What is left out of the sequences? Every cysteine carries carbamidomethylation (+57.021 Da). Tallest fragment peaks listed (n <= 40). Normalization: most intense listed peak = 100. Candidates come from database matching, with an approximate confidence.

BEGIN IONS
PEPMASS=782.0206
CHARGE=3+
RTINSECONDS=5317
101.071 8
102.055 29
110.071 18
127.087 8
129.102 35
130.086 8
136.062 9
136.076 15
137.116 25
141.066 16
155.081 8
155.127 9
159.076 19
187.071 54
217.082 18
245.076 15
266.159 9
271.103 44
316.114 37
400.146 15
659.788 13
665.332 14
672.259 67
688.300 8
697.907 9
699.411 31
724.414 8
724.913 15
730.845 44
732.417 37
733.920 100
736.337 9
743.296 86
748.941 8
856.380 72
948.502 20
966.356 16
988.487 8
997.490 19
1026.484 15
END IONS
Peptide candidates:
1. ADEAGKDKETGTDGILAGSQEHD (90%)
Modified residues: none; Calculated mass: 2343.0462 Da; Mass error: -2.7 ppm; Taxon: Homo sapiens; Neutral mass: 2343.040 Da
Fragment ions: 271.103 -> y2 +HD, 400.146 -> y3 +E, 672.259 -> y6 +GSQ, 743.296 -> y7 +A, 856.380 -> y8 +L, 1026.484 -> y10 +GI, 187.071 -> b2 +AD, 316.114 -> b3 +E, 659.788 -> b13++, 688.300 -> b14++ +G, 736.337 -> b15-NH3++, 159.076 -> a2, 217.082 -> internal TD, 245.076 -> internal DE, 101.071 -> imm. Q, 102.055 -> imm. E, 110.071 -> imm. H

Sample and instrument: Species of origin: Homo sapiens. SILAC-labelled cell lysates mixed 1:1:1, LysC/trypsin digestion, TiO2 phosphopeptide enrichment (three rounds); nanoLC C18 50 cm, 250 min gradient, Q Exactive DDA Top10 (phospho) or Top12 (proteome); MaxQuant. Fragmentation was done with HCD.